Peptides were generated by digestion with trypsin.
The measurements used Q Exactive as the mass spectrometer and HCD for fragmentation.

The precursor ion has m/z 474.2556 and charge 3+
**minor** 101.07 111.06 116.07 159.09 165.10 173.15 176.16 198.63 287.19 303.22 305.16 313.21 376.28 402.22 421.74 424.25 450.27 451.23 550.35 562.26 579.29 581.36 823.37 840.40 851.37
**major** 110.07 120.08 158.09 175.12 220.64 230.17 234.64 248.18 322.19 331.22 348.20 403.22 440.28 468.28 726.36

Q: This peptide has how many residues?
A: The peptide is 9 residues long.

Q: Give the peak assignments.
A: 101.07 = Imm-Q, 110.07 = Imm-H, 120.08 = Imm-F, 158.09 = y1-NH3, 175.12 = y1, 230.17 = intact tag, 234.64 = b2(2+), 303.22 = a1, 305.16 = y2-NH3, 322.19 = y2, 331.22 = b1, 348.20 = b4(2+), 421.74 = b5(2+), 440.28 = a2, 450.27 = b2-H2O, 451.23 = y3, 468.28 = b2, 562.26 = y4-NH3, 579.29 = y4, 581.36 = b3, 726.36 = y5, 823.37 = y6-NH3, 840.40 = y6

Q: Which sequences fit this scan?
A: (tmt)-THLNFQEFR (0.99)

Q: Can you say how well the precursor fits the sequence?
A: m/z calculated: 474.2560. Resulting error: -0.9 ppm.

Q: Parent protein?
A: Integrator complex subunit 1 (Ints1, Q6P4S8), residues 1897 to 1905.

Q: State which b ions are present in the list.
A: b1, b2, b3, b4 and b5.

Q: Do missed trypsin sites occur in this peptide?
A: There are none.